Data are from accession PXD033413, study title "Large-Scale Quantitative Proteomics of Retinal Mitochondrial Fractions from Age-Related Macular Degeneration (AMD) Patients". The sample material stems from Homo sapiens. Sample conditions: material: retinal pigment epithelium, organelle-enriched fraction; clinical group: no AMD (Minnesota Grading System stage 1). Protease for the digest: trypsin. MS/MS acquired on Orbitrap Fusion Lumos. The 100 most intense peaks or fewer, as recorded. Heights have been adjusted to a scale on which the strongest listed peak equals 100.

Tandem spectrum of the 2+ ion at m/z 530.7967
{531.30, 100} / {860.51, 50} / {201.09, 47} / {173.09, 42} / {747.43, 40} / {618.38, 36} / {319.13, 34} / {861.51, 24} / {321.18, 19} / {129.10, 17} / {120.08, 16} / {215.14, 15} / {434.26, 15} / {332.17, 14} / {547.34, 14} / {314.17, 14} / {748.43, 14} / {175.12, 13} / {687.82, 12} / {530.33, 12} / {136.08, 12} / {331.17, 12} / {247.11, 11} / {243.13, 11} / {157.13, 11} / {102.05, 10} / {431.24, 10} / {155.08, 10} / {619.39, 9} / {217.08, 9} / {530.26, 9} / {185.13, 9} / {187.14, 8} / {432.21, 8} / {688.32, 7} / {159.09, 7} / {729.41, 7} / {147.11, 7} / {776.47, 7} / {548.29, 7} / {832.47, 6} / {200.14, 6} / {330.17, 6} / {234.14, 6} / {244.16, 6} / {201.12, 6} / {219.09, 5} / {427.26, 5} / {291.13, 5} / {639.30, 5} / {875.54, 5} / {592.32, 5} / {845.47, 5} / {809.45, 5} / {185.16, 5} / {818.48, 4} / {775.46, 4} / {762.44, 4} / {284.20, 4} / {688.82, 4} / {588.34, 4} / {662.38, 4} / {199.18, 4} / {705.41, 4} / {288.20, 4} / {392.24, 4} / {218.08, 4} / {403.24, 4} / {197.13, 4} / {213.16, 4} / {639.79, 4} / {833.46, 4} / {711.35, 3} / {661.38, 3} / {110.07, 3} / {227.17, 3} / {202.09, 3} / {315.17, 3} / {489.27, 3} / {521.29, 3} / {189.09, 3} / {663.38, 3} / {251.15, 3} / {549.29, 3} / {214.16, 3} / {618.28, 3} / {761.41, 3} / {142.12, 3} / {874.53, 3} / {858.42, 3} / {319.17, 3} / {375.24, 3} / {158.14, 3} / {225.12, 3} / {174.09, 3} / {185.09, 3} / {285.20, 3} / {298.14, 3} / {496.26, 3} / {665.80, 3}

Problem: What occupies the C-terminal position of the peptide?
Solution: K, lysine.

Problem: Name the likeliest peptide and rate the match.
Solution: AELEALLSSK
Confidence in the match: confident

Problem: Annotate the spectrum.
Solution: 102.05 imm E; 129.10 y1-18; 147.11 y1; 173.09 a2; 174.09 a2+i; 201.09 b2; 202.09 b2+i; 234.14 y2; 314.17 b3; 315.17 b3+i; 321.18 y3; 427.26 internal-LEAL; 434.26 y4; 547.34 y5; 618.38 y6; 619.39 y6+i; 729.41 y7-18; 747.43 y7; 748.43 y7+i; 860.51 y8; 861.51 y8+i

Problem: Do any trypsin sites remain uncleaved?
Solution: No, none.

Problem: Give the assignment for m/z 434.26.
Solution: At m/z 434.26: y4, corresponding to the last 4 residues (LSSK), charge 1+.